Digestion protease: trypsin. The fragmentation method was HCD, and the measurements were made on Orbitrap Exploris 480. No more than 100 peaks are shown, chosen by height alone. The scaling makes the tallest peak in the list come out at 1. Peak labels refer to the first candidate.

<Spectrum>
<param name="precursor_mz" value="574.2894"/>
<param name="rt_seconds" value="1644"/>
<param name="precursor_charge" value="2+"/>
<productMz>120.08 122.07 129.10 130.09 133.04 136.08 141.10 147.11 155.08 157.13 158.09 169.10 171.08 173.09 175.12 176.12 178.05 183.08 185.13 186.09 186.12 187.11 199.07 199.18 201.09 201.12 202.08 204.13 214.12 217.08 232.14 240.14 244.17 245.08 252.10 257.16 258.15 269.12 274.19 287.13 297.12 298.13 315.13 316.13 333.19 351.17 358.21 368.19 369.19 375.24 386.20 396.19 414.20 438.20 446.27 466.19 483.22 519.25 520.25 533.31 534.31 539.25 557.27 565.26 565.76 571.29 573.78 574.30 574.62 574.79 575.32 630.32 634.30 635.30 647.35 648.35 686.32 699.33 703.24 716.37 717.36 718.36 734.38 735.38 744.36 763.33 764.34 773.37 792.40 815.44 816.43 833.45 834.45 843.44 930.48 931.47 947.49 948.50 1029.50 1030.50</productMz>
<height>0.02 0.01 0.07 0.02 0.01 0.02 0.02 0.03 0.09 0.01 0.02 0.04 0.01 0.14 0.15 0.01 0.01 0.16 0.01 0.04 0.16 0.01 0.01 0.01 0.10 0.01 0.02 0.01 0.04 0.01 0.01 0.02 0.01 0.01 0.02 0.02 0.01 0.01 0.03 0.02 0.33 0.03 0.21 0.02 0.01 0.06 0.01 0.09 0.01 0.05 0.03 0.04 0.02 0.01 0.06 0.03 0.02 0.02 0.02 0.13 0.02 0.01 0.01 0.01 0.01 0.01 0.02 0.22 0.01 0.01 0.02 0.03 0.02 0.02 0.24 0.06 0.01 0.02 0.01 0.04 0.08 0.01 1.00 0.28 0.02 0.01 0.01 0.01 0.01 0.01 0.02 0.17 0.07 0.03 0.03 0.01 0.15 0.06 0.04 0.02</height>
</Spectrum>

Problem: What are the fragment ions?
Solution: 158.09 -> y1-NH3 | 169.10 -> int. VS-H2O | 173.09 -> a2 | 175.12 -> y1 | 176.12 -> y1 isotope | 183.08 -> b2-H2O | 186.09 -> int. AN | 186.12 -> int. NV-CO | 187.11 -> int. VS | 201.09 -> b2 | 201.12 -> int. TV | 202.08 -> int. SN | 214.12 -> int. NV | 257.16 -> y2-NH3 | 274.19 -> y2 | 297.12 -> b3-H2O | 298.13 -> b3-H2O isotope | 315.13 -> b3 | 316.13 -> b3 isotope | 358.21 -> y3-NH3 | 375.24 -> y3 | 386.20 -> a4 | 396.19 -> b4-H2O | 414.20 -> b4 | 446.27 -> y4 | 483.22 -> b5-H2O | 533.31 -> y5 | 534.31 -> y5 isotope | 630.32 -> y6-NH3 | 647.35 -> y6 | 648.35 -> y6 isotope | 716.37 -> y7-H2O | 717.36 -> y7-NH3 | 718.36 -> y7-NH3 isotope | 734.38 -> y7 | 735.38 -> y7 isotope | 815.44 -> y8-H2O | 816.43 -> y8-NH3 | 833.45 -> y8 | 834.45 -> y8 isotope | 947.49 -> y9 | 948.50 -> y9 isotope

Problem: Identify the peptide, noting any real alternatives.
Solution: EANVSNSATVR
Chance of being right: 99%
Runners-up: none close

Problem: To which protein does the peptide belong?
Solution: EF-hand domain-containing protein (A0A8R2AEW1), residues 123 to 133.

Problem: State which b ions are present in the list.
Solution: b2, b3 and b4.

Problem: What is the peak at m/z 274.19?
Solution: m/z 274.19, ion y2, the last 2 residues (VR), charge 1+.

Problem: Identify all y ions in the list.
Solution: y1, y2, y3, y4, y5, y6, y7, y8 and y9.